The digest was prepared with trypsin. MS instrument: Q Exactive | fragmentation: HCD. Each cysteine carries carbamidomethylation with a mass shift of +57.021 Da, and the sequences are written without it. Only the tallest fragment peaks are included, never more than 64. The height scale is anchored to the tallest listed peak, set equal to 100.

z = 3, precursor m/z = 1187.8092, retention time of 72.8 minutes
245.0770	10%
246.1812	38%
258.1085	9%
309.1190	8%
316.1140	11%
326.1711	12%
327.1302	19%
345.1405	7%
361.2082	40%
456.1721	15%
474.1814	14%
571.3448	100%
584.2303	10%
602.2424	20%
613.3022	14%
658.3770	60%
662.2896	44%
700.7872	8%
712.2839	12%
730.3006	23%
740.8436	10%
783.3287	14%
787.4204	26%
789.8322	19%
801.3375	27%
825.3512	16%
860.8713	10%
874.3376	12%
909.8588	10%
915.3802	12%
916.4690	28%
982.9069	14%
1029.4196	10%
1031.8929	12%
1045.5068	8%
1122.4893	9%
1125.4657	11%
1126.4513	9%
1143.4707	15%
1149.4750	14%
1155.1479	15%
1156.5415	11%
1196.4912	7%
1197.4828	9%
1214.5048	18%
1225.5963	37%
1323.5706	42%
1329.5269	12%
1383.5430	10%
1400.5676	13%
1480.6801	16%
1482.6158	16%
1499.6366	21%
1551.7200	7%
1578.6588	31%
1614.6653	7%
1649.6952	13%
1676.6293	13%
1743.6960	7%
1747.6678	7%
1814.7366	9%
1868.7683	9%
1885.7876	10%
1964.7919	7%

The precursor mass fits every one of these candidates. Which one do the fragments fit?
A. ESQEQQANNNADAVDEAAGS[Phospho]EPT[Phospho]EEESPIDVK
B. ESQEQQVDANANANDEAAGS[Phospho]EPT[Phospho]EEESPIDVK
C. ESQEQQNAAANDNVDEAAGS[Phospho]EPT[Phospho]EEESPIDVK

The answer is A, ESQEQQANNNADAVDEAAGS[Phospho]EPT[Phospho]EEESPIDVK. Matches (b and y ions) = 30 for A, 23 for B and 25 for C.

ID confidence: very strong
Fragment matches:
245.0770 → internal DE
246.1812 → y2
258.1085 → internal QE
316.1140 → internal DEA
326.1711 → internal PID
327.1302 → b3-H2O
345.1405 → b3
361.2082 → y3
456.1721 → b4-H2O
474.1814 → b4
571.3448 → y5
584.2303 → b5-H2O
602.2424 → b5
613.3022 → y11-H3PO4²⁺
658.3770 → y6
662.2896 → y11²⁺
712.2839 → b6-H2O
730.3006 → b6
783.3287 → b7-H2O
787.4204 → y7
789.8322 → y14-H3PO4²⁺
801.3375 → b7
825.3512 → y15-H3PO4²⁺
860.8713 → y16-H3PO4²⁺
874.3376 → y15²⁺
909.8588 → y16²⁺
915.3802 → b8
916.4690 → y8
982.9069 → y18-H3PO4²⁺
1029.4196 → b9
1031.8929 → y18²⁺
1045.5068 → y9
1125.4657 → b10-H2O
1143.4707 → b10
1155.1479 → precursor-H3PO4³⁺
1196.4912 → b11-H2O
1197.4828 → b11-NH3
1214.5048 → b11
1225.5963 → y11-H3PO4
1323.5706 → y11
1329.5269 → b12
1383.5430 → b13-NH3
1400.5676 → b13
1482.6158 → b14-NH3
1499.6366 → b14
1578.6588 → y14-H3PO4
1614.6653 → b15
1649.6952 → y15-H3PO4
1676.6293 → y14
1743.6960 → b16
1747.6678 → y15
1814.7366 → b17
1868.7683 → b18-NH3
1885.7876 → b18
1964.7919 → y18-H3PO4